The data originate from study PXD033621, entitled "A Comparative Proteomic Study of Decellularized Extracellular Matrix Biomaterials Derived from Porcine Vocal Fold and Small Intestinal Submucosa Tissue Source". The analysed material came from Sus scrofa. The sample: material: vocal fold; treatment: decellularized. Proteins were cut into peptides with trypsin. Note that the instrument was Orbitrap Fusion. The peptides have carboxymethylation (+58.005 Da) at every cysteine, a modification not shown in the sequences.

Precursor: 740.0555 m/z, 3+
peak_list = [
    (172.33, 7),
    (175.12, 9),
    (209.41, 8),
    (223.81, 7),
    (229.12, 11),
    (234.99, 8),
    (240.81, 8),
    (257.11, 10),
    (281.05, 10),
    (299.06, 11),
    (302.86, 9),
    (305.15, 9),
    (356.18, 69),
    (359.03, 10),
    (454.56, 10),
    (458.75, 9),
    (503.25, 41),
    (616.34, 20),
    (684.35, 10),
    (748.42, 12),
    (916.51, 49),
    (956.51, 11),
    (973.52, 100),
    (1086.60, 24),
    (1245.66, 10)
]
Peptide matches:
- [+27.9949]-DIVFLVDGSSALGPANFQAIR	toss-up
Peak assignments:
175.12 → y1
229.12 → a2
257.11 → b2
356.18 → b3
458.75 → y8++
503.25 → b4
616.34 → b5
748.42 → y6
916.51 → y8
956.51 → y9-NH3
973.52 → y9
1086.60 → y10